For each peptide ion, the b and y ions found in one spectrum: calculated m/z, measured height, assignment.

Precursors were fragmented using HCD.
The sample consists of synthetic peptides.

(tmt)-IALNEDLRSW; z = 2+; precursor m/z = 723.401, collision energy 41
205.097:15 = y1
292.129:22 = y2
343.254:56 = b1
414.291:58 = b2
448.230:8 = y3
527.375:24 = b3
561.314:100 = y4
577.840:5 = b8²⁺
621.356:1 = b9²⁺
641.418:17 = b4
676.341:6 = y5
770.461:8 = b5
805.384:1 = y6
885.488:36 = b6
919.427:3 = y7
998.572:3 = b7
1032.511:4 = y8
1103.548:11 = y9

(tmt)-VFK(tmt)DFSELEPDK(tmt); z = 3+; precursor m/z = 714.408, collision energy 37
294.681:17 = y3²⁺
376.276:56 = y1
417.286:7 = b3²⁺
474.800:96 = b4²⁺
491.303:19 = y2
548.334:16 = b5²⁺
588.355:100 = y3
591.850:29 = b6²⁺
656.371:91 = b7²⁺
712.913:28 = b8²⁺
717.398:17 = y4
777.434:26 = b9²⁺
830.482:9 = y5
883.474:1 = b11²⁺
948.592:11 = b4
959.525:3 = y6
1046.557:4 = y7
1095.660:3 = b5
1182.692:2 = b6
1193.625:4 = y8
1311.735:6 = b7
1424.819:2 = b8
1553.862:3 = b9

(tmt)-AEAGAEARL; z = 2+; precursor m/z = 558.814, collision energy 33
301.207:1 = b1
359.240:8 = y3
430.250:1 = b2
493.267:3 = b8²⁺
558.308:8 = b4
559.320:100 = y5
629.346:2 = b5
758.388:5 = b6

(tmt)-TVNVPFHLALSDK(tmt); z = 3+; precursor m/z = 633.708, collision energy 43
331.218:17 = b1
376.276:74 = y1
430.286:20 = b2
491.303:15 = y2
506.803:1 = y7²⁺
512.792:19 = b7²⁺
544.329:92 = b3
569.335:3 = b8²⁺
578.335:35 = y3
604.853:2 = b9²⁺
643.398:100 = b4
691.419:20 = y4
740.450:8 = b5
762.456:32 = y5
875.540:12 = y6
887.519:46 = b6
1012.599:1 = y7

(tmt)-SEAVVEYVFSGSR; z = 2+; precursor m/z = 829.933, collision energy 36
175.119:65 = y1
262.151:3 = y2
317.202:32 = b1
319.172:5 = y3
406.204:12 = y4
446.245:62 = b2
517.282:68 = b3
553.273:14 = y5
616.350:86 = b4
652.341:11 = y6
715.419:52 = b5
815.405:62 = y7
844.461:100 = b6
944.447:31 = y8
1007.525:59 = b7
1043.516:44 = y9
1106.593:35 = b8
1142.584:31 = y10
1213.621:47 = y11
1253.661:11 = b9
1342.664:29 = y12
1484.747:18 = b12

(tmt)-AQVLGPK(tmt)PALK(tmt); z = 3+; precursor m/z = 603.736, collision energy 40
301.207:37 = b1
376.276:51 = y1
429.266:73 = b2
489.360:25 = y2
528.334:56 = b3
556.384:23 = y6²⁺
560.397:8 = y3
576.879:43 = b7²⁺
584.895:35 = y7²⁺
641.418:54 = b4
657.450:100 = y4
660.924:11 = b9²⁺
690.971:7 = y9²⁺
698.440:27 = b5
717.466:4 = b10²⁺
755.000:5 = y10²⁺
795.493:3 = b6
1111.760:4 = y6
1168.782:8 = y7

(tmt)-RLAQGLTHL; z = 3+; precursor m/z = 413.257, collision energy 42
132.102:9 = y1
193.639:18 = b1²⁺
250.181:4 = b2²⁺
269.161:28 = y2
285.700:12 = b3²⁺
349.729:33 = b4²⁺
378.240:100 = b5²⁺
386.271:11 = b1
434.782:24 = b6²⁺
485.306:4 = b7²⁺
499.355:3 = b2
540.314:1 = y5
570.393:14 = b3
698.451:7 = b4
755.473:36 = b5
868.557:6 = b6

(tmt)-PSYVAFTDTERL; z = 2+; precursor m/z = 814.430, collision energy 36
132.102:2 = y1
288.203:29 = y2
327.223:3 = b1
414.255:24 = b2
417.246:9 = y3
518.293:100 = y4
577.318:47 = b3
633.320:7 = y5
676.387:45 = b4
734.368:7 = y6
747.424:55 = b5
748.883:19 = b11²⁺
881.436:9 = y7
894.492:30 = b6
952.473:20 = y8
995.540:9 = b7
1051.542:14 = y9
1110.567:44 = b8
1211.615:6 = b9
1214.605:7 = y10
1301.637:9 = y11
1340.657:10 = b10

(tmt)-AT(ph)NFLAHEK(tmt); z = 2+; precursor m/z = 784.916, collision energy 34
301.207:48 = b1
376.276:100 = y1
413.753:2 = y5²⁺
482.221:19 = b2
505.318:66 = y2
544.309:4 = y7²⁺
596.264:6 = b3
642.377:76 = y3
713.414:74 = y4
743.333:16 = b4
826.498:33 = y5
856.417:16 = b5
927.454:9 = b6
973.567:19 = y6
1064.513:3 = b7
1087.610:52 = y7
1193.555:4 = b8

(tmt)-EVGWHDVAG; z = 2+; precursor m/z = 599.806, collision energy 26
419.724:10 = b5²⁺
458.281:1 = b2
477.238:100 = b6²⁺
498.231:3 = y5
515.303:3 = b3
526.772:56 = b7²⁺
562.290:33 = b8²⁺
701.382:10 = b4
838.441:4 = b5
953.468:2 = b6

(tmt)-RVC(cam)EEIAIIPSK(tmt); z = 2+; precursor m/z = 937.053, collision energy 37
376.276:23 = y1
386.271:6 = b1
463.308:6 = y2
508.773:3 = b6²⁺
544.292:17 = b7²⁺
560.361:100 = y3
600.834:10 = b8²⁺
657.376:3 = b9²⁺
673.445:21 = y4
774.413:9 = b4
786.529:4 = y5
857.566:8 = y6
903.456:18 = b5
970.650:5 = y7
1016.540:5 = b6
1087.577:21 = b7
1099.692:3 = y8
1200.661:42 = b8
1313.745:35 = b9
1497.830:6 = b11